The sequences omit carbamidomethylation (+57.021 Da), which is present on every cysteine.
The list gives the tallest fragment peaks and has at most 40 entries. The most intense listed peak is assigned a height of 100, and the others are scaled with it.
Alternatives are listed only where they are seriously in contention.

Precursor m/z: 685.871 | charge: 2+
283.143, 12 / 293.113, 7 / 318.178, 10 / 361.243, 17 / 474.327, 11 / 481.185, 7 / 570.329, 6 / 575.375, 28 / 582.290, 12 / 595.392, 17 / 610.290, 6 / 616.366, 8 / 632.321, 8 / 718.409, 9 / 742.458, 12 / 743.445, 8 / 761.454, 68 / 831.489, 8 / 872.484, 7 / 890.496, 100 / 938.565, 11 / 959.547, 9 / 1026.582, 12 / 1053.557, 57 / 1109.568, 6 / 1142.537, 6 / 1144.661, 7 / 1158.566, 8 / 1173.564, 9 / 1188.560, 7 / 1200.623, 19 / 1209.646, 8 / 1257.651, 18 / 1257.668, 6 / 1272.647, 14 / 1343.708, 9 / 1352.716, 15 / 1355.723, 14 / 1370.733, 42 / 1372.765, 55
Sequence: LGFYEWTLTLK (0.99)
Modified residues: none | Calculated monoisotopic mass: 1369.7282 Da | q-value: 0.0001 | From protein: Alpha-galactosidase A (Gla, P51569) | Protein positions: 394-404 | Cleavage: one end was not made by the enzyme | Residues the ladder does not order: T9-K11
Ions assigned:
361.243 → y3
474.327 → y4
575.375 → y5
761.454 → y6
890.496 → y7
1053.557 → y8
1200.623 → y9
1257.651 → y10
318.178 → b3
610.290 → b5
743.445 → y6-H2O
872.484 → y7-H2O
582.290 → a5
1370.733 → p
293.113 → int(YE)

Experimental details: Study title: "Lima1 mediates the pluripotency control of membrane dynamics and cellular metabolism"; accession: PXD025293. This one is from Mus musculus. Sample conditions: treatment: proximity-dependent biotinylation of Lima1 interactors; extract: anti-biotin antibody enrichment of biotinylated peptides. Cleavage enzyme: trypsin. Data were collected on timsTOF Pro. Note that fragments of known charge are reported as if singly charged.